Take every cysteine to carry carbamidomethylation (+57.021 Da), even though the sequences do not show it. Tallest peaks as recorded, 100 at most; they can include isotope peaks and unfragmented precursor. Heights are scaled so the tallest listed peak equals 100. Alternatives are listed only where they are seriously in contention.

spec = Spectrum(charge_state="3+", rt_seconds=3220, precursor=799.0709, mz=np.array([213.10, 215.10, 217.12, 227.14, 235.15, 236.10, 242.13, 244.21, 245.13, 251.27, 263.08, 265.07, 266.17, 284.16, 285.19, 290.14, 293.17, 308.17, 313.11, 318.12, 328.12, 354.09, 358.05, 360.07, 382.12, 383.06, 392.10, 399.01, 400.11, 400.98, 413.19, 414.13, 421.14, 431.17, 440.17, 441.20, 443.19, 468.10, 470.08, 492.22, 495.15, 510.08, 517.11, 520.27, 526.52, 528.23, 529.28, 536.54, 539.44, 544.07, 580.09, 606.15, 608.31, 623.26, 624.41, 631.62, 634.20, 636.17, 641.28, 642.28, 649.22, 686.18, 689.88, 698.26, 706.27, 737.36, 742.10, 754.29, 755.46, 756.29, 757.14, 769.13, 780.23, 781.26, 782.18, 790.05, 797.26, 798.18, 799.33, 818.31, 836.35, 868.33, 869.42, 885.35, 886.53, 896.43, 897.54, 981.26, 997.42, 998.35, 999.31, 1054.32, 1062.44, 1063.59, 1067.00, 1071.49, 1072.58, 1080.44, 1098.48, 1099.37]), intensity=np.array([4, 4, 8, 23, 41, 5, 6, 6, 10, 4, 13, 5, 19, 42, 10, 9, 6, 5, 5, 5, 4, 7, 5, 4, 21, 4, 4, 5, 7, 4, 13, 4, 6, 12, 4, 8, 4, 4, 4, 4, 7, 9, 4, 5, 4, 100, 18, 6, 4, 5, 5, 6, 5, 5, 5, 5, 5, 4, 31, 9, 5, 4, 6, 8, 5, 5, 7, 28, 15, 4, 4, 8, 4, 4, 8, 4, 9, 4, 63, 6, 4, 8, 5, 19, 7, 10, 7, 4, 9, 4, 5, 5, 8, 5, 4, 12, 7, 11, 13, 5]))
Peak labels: [(284.16, "y2 +HK"), (431.17, "y3 +F"), (528.23, "y4 +P"), (641.28, "y5 +L"), (754.29, "y6 +L"), (885.35, "y7 +M"), (1071.49, "y8 +W"), (1067.00, "y18^2+"), (263.08, "b2 +VY"), (392.10, "b3 +E"), (896.43, "b8"), (997.42, "b9 +T"), (1098.48, "b10 +T"), (266.17, "y2-H2O"), (413.19, "y3-H2O"), (623.26, "y5-H2O"), (737.36, "y6-NH3"), (245.13, "b2-H2O"), (780.23, "b7-NH3"), (1080.44, "b10-H2O"), (235.15, "a2"), (529.28, "y4 isotope"), (642.28, "y5 isotope"), (755.46, "y6 isotope"), (886.53, "y7 isotope"), (897.54, "b8 isotope"), (998.35, "b9 isotope"), (1072.58, "y8 isotope"), (1099.37, "b10 isotope")]
Peptide call: VYENGPHVTTPEWMLLPFHK
Probability correct: 0.99
Modified residues: none | Elemental formula: C113H163N27O29S | Calculated monoisotopic mass: 2394.1831 Da | Mass error: +3.3 ppm | Explained intensity: 50% | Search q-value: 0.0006 | Neutral mass: 2394.191 Da | Order not fixed by the main ion series: V1-Y2, N4-V8, P11-E12, H19-K20

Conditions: Sample species: Bacillus subtilis subsp. subtilis NCIB 3610 = ATCC 6051 = DSM 10. Sample details: strain: NCIB 3610; material: pellicle biofilm cells; time: 28 h. Digest: trypsin. Acquired with HCD fragmentation. Fragments were measured at unit resolution, so match them within 0.5 m/z.